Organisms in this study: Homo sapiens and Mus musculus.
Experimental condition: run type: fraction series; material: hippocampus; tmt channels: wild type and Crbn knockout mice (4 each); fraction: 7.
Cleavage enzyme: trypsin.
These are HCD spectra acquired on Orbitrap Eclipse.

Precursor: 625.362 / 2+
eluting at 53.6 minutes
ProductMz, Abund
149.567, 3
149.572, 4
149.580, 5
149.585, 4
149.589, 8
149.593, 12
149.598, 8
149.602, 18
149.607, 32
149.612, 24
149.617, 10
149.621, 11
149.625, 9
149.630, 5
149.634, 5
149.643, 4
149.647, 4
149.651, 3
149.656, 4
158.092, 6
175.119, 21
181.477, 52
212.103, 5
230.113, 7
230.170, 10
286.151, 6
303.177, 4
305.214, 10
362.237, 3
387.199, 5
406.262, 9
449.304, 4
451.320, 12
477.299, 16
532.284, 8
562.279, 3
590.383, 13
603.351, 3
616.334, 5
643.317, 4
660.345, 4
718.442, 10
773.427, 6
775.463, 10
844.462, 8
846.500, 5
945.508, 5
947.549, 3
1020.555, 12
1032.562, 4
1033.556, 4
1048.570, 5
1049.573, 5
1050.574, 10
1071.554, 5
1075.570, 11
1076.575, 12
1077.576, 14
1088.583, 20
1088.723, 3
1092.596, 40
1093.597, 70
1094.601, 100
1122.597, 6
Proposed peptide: (+304.21)-TALQGATQR, probability 99%
Mods: a TMTpro tag on the N-terminus
Molecular formula: C46[13C]7H93N15[15N]2O17
Calculated mass: 1248.7111 Da
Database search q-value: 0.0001
Order not shown by the fragments: none
What each peak is:
158.092 y1-NH3
175.119 y1
286.151 y2-NH3
303.177 y2
305.214 tag ion
387.199 y3-NH3
406.262 b1
449.304 a2
477.299 b2
532.284 y5
590.383 b3
643.317 y6-NH3
660.345 y6
718.442 b4
773.427 y7
775.463 b5
844.462 y8
846.500 b6
947.549 b7